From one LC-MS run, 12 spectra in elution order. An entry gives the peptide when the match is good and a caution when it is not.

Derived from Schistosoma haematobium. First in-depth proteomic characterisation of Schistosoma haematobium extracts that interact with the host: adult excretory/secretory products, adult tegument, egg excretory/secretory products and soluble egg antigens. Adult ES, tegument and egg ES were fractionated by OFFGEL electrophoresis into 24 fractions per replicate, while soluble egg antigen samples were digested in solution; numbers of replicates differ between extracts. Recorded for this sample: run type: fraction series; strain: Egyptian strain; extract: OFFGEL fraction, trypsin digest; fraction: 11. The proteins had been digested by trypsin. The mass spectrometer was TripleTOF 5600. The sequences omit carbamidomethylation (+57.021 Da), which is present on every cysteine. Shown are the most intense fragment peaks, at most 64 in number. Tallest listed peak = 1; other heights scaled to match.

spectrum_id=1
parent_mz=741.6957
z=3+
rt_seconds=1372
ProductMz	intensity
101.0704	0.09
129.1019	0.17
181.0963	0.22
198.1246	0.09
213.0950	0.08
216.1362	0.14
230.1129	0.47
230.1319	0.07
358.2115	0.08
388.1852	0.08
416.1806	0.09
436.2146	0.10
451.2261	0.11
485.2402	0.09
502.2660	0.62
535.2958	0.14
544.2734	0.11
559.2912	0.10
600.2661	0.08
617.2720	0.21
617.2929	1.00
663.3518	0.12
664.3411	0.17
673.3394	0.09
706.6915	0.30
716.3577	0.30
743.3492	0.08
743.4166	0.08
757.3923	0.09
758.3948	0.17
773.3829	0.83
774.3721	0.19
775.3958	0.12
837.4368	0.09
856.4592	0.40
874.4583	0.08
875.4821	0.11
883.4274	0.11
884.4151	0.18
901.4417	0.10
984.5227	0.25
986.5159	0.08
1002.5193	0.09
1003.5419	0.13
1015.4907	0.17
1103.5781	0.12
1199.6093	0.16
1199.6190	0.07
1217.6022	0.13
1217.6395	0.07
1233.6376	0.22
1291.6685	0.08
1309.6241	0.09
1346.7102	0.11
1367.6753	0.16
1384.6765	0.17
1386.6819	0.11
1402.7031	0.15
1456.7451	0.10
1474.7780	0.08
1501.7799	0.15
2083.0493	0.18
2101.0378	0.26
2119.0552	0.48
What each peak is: none made
Leading candidate: no confident match

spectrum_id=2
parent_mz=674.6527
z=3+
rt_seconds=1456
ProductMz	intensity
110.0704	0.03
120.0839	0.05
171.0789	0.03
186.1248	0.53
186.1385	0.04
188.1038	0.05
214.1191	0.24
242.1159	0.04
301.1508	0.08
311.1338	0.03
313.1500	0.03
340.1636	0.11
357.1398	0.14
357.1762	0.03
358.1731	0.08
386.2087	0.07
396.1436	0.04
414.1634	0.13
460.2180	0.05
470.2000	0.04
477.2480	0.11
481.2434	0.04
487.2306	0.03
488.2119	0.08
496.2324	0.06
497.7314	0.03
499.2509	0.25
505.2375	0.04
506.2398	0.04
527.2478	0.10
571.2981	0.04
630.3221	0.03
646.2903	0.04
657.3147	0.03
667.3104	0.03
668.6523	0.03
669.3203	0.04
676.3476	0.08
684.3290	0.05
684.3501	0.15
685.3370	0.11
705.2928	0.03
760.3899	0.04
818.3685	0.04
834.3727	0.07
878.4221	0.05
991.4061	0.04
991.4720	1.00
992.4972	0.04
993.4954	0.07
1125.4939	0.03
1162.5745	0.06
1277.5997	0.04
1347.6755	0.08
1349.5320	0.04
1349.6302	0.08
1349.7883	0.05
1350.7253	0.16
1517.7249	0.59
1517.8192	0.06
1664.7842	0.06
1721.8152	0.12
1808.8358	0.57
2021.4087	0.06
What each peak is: none made
Leading candidate: none found

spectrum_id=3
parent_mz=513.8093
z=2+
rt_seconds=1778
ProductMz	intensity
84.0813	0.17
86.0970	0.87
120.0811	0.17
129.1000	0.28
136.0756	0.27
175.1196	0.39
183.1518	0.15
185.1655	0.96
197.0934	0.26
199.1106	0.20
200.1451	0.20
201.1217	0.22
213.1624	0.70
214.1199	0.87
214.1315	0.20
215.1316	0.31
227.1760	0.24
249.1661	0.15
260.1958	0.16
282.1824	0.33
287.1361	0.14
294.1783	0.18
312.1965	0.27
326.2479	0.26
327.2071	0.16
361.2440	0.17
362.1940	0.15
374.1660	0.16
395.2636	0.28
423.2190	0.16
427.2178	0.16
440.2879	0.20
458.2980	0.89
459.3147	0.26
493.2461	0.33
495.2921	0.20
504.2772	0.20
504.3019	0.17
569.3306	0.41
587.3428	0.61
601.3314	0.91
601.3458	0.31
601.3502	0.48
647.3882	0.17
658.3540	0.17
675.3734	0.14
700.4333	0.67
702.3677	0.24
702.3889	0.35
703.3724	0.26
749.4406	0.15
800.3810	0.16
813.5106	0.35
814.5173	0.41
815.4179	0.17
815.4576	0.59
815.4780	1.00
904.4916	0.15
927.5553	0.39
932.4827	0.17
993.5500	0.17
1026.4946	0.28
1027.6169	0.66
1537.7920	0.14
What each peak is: 260.1958 -> y2 +IK, 361.2440 -> y3 +T, 458.2980 -> y4 +P, 587.3428 -> y5 +E, 294.1783 -> y5^2, 700.4333 -> y6 +L, 813.5106 -> y7 +L, 927.5553 -> y8 +N, 214.1199 -> b2 +VN, 327.2071 -> b3 +L, 440.2879 -> b4 +L, 569.3306 -> b5 +E, 197.0934 -> b2-NH3, 84.0813 -> imm. K-NH3, 86.0970 -> imm. L/I
Leading candidate: VNLLEPTIK
P(correct): 0.99

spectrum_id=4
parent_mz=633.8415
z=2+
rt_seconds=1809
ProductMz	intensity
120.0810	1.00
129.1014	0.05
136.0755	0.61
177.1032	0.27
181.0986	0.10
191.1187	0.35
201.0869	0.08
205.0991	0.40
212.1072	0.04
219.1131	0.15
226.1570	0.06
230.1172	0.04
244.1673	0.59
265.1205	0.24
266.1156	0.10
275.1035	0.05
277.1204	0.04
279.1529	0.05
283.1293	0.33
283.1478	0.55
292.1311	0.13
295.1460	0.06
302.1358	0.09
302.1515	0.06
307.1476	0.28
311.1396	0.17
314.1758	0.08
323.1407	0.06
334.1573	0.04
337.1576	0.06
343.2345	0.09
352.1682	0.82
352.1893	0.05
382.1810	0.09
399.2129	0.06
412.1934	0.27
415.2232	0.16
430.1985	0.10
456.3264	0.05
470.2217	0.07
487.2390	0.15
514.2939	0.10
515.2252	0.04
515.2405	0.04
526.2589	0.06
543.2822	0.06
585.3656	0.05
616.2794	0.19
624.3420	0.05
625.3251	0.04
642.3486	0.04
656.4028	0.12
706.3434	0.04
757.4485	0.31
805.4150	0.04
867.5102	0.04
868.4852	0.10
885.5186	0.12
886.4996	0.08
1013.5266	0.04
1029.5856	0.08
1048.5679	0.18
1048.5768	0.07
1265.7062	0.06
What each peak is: 244.1673 -> y2 +PK, 343.2345 -> y3 +V, 456.3264 -> y4 +L, 585.3656 -> y5 +E, 656.4028 -> y6 +A, 757.4485 -> y7 +T, 885.5186 -> y8 +Q, 1048.5679 -> y9 +Y, 219.1131 -> b2 +AF, 382.1810 -> b3 +Y, 226.1570 -> y2-H2O, 867.5102 -> y8-H2O, 868.4852 -> y8-NH3, 191.1187 -> a2, 625.3251 -> parent-NH3^2, 302.1358 -> int(TAE), 314.1758 -> int(AEL), 415.2232 -> int(TAEL), 430.1985 -> int(QTAE), 120.0810 -> imm. F, 136.0755 -> imm. Y
Leading candidate: AFYQTAELVPK
P(correct): 0.99

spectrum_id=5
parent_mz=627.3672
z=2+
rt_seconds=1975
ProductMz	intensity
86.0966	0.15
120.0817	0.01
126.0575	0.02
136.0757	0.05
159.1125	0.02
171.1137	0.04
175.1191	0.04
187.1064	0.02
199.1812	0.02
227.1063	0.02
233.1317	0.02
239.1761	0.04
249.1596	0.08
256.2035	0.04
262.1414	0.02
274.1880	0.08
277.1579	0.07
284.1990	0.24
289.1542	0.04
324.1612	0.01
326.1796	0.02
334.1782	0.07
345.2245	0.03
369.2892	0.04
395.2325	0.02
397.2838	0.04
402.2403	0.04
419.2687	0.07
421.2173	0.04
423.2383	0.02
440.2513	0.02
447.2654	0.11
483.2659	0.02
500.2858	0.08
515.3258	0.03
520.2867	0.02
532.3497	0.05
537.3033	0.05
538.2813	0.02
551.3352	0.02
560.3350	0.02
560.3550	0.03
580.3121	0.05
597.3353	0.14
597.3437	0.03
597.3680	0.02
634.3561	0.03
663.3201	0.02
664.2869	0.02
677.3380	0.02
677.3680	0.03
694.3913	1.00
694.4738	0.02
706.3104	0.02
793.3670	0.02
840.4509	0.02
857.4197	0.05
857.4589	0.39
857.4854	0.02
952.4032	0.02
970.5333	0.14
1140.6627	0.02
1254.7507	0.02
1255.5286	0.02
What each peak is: 175.1191 -> y1 +R, 274.1880 -> y2 +V, 500.2858 -> y4 +PE, 597.3353 -> y5 +P, 694.3913 -> y6 +P, 857.4589 -> y7 +Y, 970.5333 -> y8 +I, 1140.6627 -> y10 +GI, 171.1137 -> b2 +IG, 284.1990 -> b3 +I, 397.2838 -> b4 +I, 560.3350 -> b5 +Y, 580.3121 -> y5-NH3, 677.3680 -> y6-NH3, 256.2035 -> a3, 369.2892 -> a4, 532.3497 -> a5, 249.1596 -> int(IY-CO), 277.1579 -> int(IY), 447.2654 -> int(GIIY), 86.0966 -> imm. L/I, 136.0757 -> imm. Y
Leading candidate: IGIIYPPPEVR
P(correct): 0.99

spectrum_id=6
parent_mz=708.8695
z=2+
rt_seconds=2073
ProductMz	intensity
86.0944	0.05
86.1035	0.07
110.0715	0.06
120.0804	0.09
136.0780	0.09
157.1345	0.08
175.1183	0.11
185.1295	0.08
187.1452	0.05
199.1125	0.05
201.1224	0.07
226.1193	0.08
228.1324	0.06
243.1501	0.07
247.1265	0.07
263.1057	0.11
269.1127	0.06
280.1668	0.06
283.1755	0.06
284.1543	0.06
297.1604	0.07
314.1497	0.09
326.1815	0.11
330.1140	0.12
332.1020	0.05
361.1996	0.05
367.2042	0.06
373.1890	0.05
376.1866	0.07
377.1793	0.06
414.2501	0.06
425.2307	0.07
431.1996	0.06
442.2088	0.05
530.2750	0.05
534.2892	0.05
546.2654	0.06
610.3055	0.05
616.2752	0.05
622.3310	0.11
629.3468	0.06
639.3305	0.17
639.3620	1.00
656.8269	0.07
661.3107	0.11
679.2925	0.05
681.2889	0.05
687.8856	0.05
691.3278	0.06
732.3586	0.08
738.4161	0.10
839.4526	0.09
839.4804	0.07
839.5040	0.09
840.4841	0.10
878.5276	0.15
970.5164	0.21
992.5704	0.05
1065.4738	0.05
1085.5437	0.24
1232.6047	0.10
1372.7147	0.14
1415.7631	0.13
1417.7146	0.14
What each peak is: 175.1183 -> y1 +R, 414.2501 -> y4 +APA, 639.3620 -> y6 +PQ, 738.4161 -> y7 +V, 839.4804 -> y8 +T, 970.5164 -> y9 +M, 1085.5437 -> y10 +D, 1232.6047 -> y11 +F, 185.1295 -> b2 +AL, 326.1815 -> y3-NH3, 622.3310 -> y6-NH3, 361.1996 -> y7-NH3^2, 661.3107 -> b6-H2O, 157.1345 -> a2, 201.1224 -> int(TV), 226.1193 -> int(PQ), 263.1057 -> int(FD), 376.1866 -> int(LFD), 86.0944 -> imm. L/I, 120.0804 -> imm. F
Leading candidate: ALFDMTVPQAPAR
P(correct): 0.99

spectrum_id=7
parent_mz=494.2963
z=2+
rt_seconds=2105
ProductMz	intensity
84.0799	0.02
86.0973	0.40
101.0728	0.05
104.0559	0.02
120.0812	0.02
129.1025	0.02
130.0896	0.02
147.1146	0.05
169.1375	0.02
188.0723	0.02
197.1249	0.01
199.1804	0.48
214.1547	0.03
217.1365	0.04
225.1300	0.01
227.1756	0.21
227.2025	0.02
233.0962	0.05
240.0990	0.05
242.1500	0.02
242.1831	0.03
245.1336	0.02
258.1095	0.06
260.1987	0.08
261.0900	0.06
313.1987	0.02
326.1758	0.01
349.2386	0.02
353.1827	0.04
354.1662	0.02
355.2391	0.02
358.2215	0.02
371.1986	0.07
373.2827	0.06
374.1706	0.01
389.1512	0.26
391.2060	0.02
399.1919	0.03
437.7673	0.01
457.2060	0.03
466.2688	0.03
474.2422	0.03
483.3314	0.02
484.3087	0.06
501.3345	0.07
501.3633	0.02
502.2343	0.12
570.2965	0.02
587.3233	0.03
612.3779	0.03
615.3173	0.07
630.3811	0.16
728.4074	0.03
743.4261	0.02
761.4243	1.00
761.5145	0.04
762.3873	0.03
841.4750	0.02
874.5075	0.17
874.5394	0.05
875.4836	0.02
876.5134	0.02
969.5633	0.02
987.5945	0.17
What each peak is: 147.1146 -> y1 +K, 260.1987 -> y2 +L, 373.2827 -> y3 +L, 501.3345 -> y4 +Q, 630.3811 -> y5 +E, 761.4243 -> y6 +M, 874.5075 -> y7 +L, 227.1756 -> b2 +LL, 358.2215 -> b3 +M, 615.3173 -> b5 +EQ, 728.4074 -> b6 +L, 841.4750 -> b7 +L, 129.1025 -> y1-H2O, 483.3314 -> y4-H2O, 484.3087 -> y4-NH3, 612.3779 -> y5-H2O, 743.4261 -> y6-H2O, 199.1804 -> a2, 587.3233 -> a5, 987.5945 -> parent, 214.1547 -> int(QL-CO), 217.1365 -> int(LM-CO), 233.0962 -> int(ME-CO), 240.0990 -> int(EQ-H2O), 242.1500 -> int(QL), 245.1336 -> int(LM), 258.1095 -> int(EQ), 261.0900 -> int(ME), 389.1512 -> int(MEQ), 502.2343 -> int(LMEQ), 84.0799 -> imm. K-NH3, 86.0973 -> imm. L/I
Leading candidate: LLMEQLLK
P(correct): 0.99

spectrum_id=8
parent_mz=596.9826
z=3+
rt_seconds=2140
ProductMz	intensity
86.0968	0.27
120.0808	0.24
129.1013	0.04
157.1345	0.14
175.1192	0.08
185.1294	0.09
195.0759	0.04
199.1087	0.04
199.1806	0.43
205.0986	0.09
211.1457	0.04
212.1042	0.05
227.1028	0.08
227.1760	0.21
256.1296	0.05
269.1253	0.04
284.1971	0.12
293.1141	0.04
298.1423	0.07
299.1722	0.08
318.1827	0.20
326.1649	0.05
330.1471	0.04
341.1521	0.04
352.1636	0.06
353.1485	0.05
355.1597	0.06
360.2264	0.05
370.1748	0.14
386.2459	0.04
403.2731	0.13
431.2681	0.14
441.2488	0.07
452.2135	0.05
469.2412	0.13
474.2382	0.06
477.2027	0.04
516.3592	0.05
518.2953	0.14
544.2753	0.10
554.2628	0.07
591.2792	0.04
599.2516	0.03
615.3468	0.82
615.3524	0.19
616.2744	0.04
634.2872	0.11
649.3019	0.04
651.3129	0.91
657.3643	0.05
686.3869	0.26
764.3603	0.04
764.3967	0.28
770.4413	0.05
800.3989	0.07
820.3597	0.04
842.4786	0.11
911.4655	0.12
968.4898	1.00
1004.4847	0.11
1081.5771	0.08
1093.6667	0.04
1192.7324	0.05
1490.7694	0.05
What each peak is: 360.2264 -> y3 +NVK, 518.2953 -> y5 +GT, 615.3468 -> y6 +P, 686.3869 -> y7 +A, 842.4786 -> y9 +GV, 1490.7694 -> y15, 185.1294 -> b2 +AI, 299.1722 -> b3 +N, 800.3989 -> b8, 1004.4847 -> b10 +FG, 129.1013 -> y1-H2O, 157.1345 -> a2, 256.1296 -> int(PGT), 298.1423 -> int(PEA), 355.1597 -> int(PEAG), 370.1748 -> int(PGTN), 469.2412 -> int(PGTNV), 649.3019 -> int(PEAGFF), 86.0968 -> imm. L/I, 120.0808 -> imm. F
Leading candidate: AINPEAGFFGVAPGTNVK
P(correct): 0.99
Likely also present: VPLLLLPNGEK, 2+, precursor 596.87. Ions: 544.2753 -> y5, 657.3643 -> y6, 770.4413 -> y7, 1093.6667 -> y10

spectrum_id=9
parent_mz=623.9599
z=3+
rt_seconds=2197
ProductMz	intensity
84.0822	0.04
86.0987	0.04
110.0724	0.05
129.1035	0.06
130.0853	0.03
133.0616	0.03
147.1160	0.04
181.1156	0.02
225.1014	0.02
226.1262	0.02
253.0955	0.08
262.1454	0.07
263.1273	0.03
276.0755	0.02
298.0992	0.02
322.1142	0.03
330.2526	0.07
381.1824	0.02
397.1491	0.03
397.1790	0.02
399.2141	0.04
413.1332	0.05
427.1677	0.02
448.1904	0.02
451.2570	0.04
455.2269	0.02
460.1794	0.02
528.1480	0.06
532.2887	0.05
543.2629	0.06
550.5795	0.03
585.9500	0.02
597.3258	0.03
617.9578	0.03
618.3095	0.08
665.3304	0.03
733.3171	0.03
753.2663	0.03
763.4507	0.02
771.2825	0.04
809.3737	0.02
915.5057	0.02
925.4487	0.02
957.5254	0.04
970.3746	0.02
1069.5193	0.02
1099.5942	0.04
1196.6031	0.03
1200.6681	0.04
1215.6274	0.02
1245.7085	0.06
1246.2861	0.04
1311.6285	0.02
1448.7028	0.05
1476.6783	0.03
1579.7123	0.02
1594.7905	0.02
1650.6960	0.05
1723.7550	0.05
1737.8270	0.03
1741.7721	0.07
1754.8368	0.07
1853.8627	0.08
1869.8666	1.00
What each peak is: none made
Leading candidate: unidentified

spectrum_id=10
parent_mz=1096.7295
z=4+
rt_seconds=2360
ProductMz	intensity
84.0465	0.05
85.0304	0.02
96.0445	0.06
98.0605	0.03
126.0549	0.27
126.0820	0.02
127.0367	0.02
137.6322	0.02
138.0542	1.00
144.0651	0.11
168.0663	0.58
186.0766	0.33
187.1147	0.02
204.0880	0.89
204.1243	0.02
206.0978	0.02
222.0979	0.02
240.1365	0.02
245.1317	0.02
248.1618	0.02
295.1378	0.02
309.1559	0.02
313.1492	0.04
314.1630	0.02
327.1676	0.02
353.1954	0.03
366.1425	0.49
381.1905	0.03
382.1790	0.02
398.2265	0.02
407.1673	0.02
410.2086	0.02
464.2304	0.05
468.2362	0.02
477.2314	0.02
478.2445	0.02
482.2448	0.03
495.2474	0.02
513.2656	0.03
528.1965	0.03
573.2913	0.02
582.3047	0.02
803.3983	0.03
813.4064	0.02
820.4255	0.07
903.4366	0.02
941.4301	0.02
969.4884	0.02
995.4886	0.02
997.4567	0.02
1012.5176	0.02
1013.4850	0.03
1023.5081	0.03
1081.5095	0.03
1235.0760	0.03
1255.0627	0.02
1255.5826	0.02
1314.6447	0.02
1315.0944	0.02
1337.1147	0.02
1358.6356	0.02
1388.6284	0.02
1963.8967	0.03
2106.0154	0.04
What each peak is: none made
Leading candidate: unidentified

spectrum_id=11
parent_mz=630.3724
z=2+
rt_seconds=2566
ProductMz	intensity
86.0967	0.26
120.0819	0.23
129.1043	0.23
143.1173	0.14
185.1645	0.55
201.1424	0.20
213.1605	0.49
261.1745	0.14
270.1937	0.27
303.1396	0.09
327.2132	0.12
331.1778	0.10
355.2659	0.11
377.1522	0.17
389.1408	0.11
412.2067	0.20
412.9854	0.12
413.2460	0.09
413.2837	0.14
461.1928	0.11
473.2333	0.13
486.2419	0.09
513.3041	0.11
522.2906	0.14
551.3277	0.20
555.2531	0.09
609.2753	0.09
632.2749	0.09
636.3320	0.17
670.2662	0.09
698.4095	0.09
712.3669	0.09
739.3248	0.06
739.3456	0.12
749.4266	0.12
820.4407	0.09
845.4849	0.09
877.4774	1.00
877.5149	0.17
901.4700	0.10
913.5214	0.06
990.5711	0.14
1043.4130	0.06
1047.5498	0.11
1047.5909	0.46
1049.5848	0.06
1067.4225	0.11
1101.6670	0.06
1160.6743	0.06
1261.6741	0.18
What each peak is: 522.2906 -> y4, 636.3320 -> y5 +N, 749.4266 -> y6 +L, 820.4407 -> y7 +A, 877.4774 -> y8 +G, 990.5711 -> y9 +I, 1047.5909 -> y10 +G, 1160.6743 -> y11 +L, 213.1605 -> b2 +VL, 129.1043 -> y1-H2O, 185.1645 -> a2, 86.0967 -> imm. L/I, 120.0819 -> imm. F
Leading candidate: VLGIGALNDFLK
P(correct): 0.99

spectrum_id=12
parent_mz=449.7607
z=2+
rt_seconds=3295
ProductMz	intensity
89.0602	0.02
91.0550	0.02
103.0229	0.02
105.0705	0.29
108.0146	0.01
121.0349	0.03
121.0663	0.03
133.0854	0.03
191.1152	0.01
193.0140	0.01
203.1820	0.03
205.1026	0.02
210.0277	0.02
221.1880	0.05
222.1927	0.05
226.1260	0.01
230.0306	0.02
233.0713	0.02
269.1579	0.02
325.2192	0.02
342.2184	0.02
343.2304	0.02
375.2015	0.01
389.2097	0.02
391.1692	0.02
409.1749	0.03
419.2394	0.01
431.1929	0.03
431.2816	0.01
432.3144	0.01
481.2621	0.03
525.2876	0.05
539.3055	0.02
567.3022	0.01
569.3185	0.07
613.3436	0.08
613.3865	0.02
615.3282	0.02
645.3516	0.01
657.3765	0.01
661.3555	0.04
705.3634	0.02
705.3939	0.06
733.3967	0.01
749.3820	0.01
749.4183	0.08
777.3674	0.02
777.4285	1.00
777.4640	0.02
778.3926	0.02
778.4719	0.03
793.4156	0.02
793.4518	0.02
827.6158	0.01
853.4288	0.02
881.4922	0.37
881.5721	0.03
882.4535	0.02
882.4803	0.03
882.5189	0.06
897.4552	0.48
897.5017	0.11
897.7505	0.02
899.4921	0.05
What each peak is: none made
Leading candidate: unassigned